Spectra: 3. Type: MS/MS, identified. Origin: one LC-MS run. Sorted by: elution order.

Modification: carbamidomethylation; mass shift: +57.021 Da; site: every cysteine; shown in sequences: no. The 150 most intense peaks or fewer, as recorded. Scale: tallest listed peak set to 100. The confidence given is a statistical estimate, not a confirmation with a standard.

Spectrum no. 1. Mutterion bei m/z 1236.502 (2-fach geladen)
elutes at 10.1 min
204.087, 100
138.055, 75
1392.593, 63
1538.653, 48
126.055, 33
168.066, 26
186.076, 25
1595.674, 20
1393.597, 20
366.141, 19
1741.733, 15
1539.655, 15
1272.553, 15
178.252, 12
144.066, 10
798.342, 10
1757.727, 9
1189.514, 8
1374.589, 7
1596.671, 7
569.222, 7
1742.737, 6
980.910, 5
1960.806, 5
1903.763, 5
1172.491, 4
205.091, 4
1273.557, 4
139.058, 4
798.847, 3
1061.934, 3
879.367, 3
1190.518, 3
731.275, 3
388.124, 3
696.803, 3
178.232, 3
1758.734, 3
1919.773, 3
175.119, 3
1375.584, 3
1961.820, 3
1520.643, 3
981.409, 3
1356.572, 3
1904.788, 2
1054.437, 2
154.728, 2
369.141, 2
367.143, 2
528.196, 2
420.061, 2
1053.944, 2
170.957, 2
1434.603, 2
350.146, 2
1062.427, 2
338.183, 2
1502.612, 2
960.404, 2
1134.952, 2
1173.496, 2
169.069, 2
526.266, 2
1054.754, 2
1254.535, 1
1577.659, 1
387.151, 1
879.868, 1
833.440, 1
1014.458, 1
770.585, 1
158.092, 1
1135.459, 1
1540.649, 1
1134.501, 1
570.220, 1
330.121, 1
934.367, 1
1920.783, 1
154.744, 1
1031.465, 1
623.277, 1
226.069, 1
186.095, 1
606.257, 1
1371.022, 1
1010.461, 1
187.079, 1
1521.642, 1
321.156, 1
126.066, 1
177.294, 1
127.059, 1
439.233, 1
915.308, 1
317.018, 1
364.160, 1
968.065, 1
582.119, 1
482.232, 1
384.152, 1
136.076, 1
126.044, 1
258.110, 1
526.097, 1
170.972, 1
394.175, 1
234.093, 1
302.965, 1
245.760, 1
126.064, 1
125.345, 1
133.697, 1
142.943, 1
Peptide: EEQFN(HexNAc4Hex3)STYR
Assignment confidence: probable, 90%
Chemical formula: C100H154N18O54
Source protein: Immunoglobulin heavy constant gamma 4 (IGHG4, P01861)
Protein's organism: Homo sapiens
Neutral mass: 2470.989 Da
What each peak is: 175.119: y1, 338.183: y2, 526.266: y4, 387.151: b3, 158.092: y1-NH3, 321.156: y2-NH3, 623.277: y5-NH3, 369.141: b3-H2O, 138.055: HexNAc fragment, 144.066: HexNAc fragment, 168.066: HexNAc-2H2O, 186.076: HexNAc-H2O, 204.087: HexNAc, 366.141: HexHexNAc, 528.196: Hex2HexNAc, 1741.733: Y3, 1903.763: Y4, 258.110: EQ internal, 139.058: HexNAc fragment M+1, 169.069: HexNAc-2H2O M+1, 187.079: HexNAc-H2O M+1, 205.091: HexNAc M+1, 367.143: HexHexNAc M+1, 1742.737: Y3 M+1

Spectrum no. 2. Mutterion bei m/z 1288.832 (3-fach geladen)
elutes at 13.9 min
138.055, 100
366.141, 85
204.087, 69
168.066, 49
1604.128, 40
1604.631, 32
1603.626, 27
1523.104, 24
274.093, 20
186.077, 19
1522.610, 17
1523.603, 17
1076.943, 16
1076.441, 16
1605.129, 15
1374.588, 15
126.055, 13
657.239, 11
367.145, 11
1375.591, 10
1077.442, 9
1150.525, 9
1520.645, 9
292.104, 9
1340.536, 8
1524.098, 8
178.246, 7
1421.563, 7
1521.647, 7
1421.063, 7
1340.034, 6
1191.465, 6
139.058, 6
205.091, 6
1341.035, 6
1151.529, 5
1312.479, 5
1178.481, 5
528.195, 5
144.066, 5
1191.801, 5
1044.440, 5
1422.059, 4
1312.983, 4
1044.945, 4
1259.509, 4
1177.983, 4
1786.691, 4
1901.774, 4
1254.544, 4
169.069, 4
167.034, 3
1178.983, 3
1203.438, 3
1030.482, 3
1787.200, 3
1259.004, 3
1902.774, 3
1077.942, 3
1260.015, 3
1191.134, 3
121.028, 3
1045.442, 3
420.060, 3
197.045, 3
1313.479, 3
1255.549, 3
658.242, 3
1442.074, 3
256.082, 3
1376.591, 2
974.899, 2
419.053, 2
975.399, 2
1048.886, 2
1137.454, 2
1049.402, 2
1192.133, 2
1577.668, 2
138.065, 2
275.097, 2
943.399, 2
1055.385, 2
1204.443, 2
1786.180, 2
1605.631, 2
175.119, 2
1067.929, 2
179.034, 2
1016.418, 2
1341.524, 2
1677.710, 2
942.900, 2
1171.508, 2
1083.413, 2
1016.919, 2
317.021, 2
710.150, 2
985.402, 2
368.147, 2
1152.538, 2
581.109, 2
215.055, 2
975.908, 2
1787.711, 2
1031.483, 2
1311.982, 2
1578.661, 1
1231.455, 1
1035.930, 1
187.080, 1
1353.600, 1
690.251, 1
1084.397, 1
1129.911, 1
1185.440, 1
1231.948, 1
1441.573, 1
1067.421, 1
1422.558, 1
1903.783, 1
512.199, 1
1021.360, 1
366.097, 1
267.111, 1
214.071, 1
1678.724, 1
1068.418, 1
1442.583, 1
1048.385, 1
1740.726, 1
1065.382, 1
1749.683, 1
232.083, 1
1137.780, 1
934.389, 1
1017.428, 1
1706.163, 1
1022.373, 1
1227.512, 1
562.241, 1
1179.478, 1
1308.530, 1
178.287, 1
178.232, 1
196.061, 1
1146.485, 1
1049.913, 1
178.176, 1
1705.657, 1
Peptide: HEEGHM(ox)LNCTCFGQGR with an N-glycan of about 1915 Da, composition not settled, taking the precursor as the M+1 isotope peak
Assignment confidence: probable, 90%
Neutral mass: 3863.474 Da
What each peak is: 175.119: y1, 985.402: y8, 267.111: b2, 138.055: HexNAc fragment, 144.066: HexNAc fragment, 168.066: HexNAc-2H2O, 186.077: HexNAc-H2O, 204.087: HexNAc, 366.141: HexHexNAc, 512.199: HexHexNAcFuc, 528.195: Hex2HexNAc, 974.899: Y0++, 1076.441: Y1++, 1177.983: Y2++, 1259.004: Y3++, 1340.034: Y4++, 1421.063: Y5++, 139.058: HexNAc fragment M+1, 169.069: HexNAc-2H2O M+1, 187.080: HexNAc-H2O M+1, 205.091: HexNAc M+1, 367.145: HexHexNAc M+1, 368.147: HexHexNAc M+2, 975.399: Y0++ M+1, 975.908: Y0++ M+2, 1076.943: Y1++ M+1, 1077.442: Y1++ M+2, 1077.942: Y1++ M+3, 1178.481: Y2++ M+1, 1178.983: Y2++ M+2, 1179.478: Y2++ M+3, 1259.509: Y3++ M+1, 1260.015: Y3++ M+2, 1340.536: Y4++ M+1, 1341.035: Y4++ M+2, 1421.563: Y5++ M+1, 1422.059: Y5++ M+2, 1422.558: Y5++ M+3

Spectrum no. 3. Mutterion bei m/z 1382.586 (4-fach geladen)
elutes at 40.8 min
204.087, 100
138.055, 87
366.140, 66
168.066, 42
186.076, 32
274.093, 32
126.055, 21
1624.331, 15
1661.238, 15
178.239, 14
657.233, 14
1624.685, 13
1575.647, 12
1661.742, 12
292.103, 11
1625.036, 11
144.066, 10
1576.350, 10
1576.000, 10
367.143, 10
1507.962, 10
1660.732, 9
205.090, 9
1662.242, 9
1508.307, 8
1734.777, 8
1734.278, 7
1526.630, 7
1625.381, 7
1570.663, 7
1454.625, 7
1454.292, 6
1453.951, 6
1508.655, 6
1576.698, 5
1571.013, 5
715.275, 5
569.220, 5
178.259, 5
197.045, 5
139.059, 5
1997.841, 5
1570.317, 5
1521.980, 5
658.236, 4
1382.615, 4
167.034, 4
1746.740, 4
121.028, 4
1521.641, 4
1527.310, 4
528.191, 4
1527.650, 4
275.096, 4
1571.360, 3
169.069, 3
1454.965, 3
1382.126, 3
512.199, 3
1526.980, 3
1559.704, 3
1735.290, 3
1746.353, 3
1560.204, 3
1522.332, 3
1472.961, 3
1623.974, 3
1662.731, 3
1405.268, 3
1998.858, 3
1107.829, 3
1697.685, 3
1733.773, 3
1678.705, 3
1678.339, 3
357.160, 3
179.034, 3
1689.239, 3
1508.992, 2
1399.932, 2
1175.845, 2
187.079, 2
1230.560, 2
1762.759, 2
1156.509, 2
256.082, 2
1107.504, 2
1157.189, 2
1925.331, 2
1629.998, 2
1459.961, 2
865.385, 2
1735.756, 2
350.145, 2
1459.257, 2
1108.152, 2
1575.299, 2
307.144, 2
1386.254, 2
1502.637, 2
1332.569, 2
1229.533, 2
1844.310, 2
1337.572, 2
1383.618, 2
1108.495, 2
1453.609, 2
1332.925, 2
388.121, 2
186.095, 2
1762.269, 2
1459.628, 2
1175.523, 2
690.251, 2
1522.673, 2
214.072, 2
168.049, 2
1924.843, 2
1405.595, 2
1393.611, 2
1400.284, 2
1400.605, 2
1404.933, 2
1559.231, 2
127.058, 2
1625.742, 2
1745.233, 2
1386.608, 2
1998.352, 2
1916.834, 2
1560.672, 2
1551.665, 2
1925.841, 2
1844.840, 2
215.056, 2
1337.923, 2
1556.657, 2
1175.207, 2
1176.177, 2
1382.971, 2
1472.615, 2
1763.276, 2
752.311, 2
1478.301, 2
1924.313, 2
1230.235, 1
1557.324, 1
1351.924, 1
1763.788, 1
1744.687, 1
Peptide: TEPMQVALHCTNGSVVYHEVLNAMECK carrying about 2409 Da of N-glycan of unsettled composition, taking the precursor as the M+1 isotope peak
Assignment confidence: probable, 90%
Neutral mass: 5526.315 Da
What each peak is: 307.144: y2, 752.311: y6, 865.385: y7, 1393.611: y11, 1625.742: b15, 138.055: HexNAc fragment, 144.066: HexNAc fragment, 168.066: HexNAc-2H2O, 186.076: HexNAc-H2O, 204.087: HexNAc, 274.093: NeuAc-H2O, 292.103: NeuAc, 366.140: HexHexNAc, 512.199: HexHexNAcFuc, 528.191: Hex2HexNAc, 657.233: HexHexNAcNeuAc, 1107.504: Y1+++, 1175.207: Y2+++, 1559.231: Y0++, 1660.732: Y1++, 1733.773: Y1+Fuc++, 1762.269: Y2++, 1924.313: Y4++, 357.160: PMQ internal, 139.059: HexNAc fragment M+1, 169.069: HexNAc-2H2O M+1, 187.079: HexNAc-H2O M+1, 205.090: HexNAc M+1, 275.096: NeuAc-H2O M+1, 367.143: HexHexNAc M+1, 658.236: HexHexNAcNeuAc M+1, 1107.829: Y1+++ M+1, 1661.238: Y1++ M+1, 1661.742: Y1++ M+2, 1662.242: Y1++ M+3, 1734.278: Y1+Fuc++ M+1, 1734.777: Y1+Fuc++ M+2, 1735.290: Y1+Fuc++ M+3, 1762.759: Y2++ M+1, 1763.276: Y2++ M+2, 1763.788: Y2++ M+3

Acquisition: The sample originates from Homo sapiens. The sample: material: blood plasma, purified IgG; clinical group: prostate carcinoma; extract: HILIC N-glycopeptide enrichment. Peptides were generated by digestion with trypsin. Note that the data were acquired on Orbitrap Fusion Lumos with HCD fragmentation.